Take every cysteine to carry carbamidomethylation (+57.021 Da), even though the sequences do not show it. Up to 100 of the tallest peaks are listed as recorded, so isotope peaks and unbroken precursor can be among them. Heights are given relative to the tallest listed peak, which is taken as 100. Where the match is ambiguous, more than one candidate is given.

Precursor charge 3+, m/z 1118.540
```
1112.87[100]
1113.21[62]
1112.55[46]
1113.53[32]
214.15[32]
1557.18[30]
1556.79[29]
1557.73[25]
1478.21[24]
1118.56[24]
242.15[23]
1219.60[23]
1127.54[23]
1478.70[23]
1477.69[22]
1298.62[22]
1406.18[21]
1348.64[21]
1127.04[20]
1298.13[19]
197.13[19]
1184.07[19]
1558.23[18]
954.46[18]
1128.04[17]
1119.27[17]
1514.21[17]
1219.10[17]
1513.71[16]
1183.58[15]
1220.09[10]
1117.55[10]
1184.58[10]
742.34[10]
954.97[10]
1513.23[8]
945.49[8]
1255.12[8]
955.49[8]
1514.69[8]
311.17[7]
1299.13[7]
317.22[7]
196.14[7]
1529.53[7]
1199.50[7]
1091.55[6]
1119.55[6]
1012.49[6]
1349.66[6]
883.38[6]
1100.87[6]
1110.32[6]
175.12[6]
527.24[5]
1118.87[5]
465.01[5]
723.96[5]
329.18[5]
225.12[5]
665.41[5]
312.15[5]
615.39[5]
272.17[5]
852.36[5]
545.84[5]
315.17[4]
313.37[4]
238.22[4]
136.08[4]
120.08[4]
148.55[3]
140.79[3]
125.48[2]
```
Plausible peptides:
- QLSAGSNTSAALTEDGRLFMWGDNSEGQIGLK: 0.90
Intensity explained: 50% | Backbone bonds with an ion: 12 of 31 | Protein match: X-linked retinitis pigmentosa GTPase regulator (RPGR, Q92834) | Taxon: Homo sapiens | Precursor neutral mass: 3352.598 Da | Order not shown by the fragments: Q1-L2, G5-N7, S9-A10, T13-D15, G16-D23, N24-E26, G27-I29, G30-K32
Fragment matches:
120.08,F immonium
214.15,a2
225.12,b2-NH3
242.15,b2
311.17,b3-H2O
312.15,b3-NH3
317.22,y3
329.18,b3
527.24,b6-NH3
615.39,y6
742.34,b8-NH3
945.49,y9
954.46,y17^2+
1112.55,p-H2O^3+
1112.87,p-H2O^3+ iso1
1113.21,p-H2O^3+ iso2
1127.04,y20^2+
1127.54,y20^2+ iso1
1128.04,y20^2+ iso2
1183.58,y21^2+
1219.10,y22^2+
1219.60,y22^2+ iso1
1298.13,y24^2+
1348.64,y25^2+
1477.69,y28^2+
1513.23,y29^2+

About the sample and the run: Source organism: Homo sapiens. Digested with trypsin. The method of fragmentation was HCD.